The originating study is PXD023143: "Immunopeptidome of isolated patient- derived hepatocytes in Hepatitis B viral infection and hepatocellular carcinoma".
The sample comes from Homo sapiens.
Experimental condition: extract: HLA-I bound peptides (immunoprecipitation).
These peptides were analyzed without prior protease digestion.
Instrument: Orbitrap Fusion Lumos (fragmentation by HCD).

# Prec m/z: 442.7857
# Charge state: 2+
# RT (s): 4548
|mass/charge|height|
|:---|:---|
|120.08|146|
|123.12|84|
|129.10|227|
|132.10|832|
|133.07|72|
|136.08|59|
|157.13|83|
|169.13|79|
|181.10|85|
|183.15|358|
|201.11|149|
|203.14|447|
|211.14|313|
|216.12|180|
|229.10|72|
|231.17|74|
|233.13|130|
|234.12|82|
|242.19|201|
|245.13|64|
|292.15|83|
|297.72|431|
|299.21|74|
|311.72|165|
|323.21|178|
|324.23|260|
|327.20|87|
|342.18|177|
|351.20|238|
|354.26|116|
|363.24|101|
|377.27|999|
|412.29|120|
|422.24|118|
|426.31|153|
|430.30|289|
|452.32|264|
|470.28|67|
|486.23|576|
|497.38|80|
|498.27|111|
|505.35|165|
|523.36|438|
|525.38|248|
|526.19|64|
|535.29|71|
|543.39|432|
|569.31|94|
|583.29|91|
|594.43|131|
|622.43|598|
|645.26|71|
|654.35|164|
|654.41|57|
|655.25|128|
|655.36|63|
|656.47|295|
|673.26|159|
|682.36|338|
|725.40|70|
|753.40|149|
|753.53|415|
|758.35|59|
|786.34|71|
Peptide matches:
1. MPLLKAVL, 0.90
2. MPILKAVL, 0.10
Modifications: none
Monoisotopic mass: 883.5565 Da
Explained intensity: 44%
Cleavages seen: 6 of 7
Neutral mass: 883.557 Da
Ion assignments (best match): y7++ at 377.27; y1 at 132.10; PLLKAV internal at 622.43; PLLKA internal at 523.36; y5 at 543.39; y7 at 753.53; y6 at 656.47; y4 at 430.30; PLLK internal at 452.32; PLL internal at 324.23; b3 at 342.18; LLKA internal at 426.31; a2 at 201.11; y4-H2O at 412.29; KAV internal at 299.21; y2 at 231.17; b2 at 229.10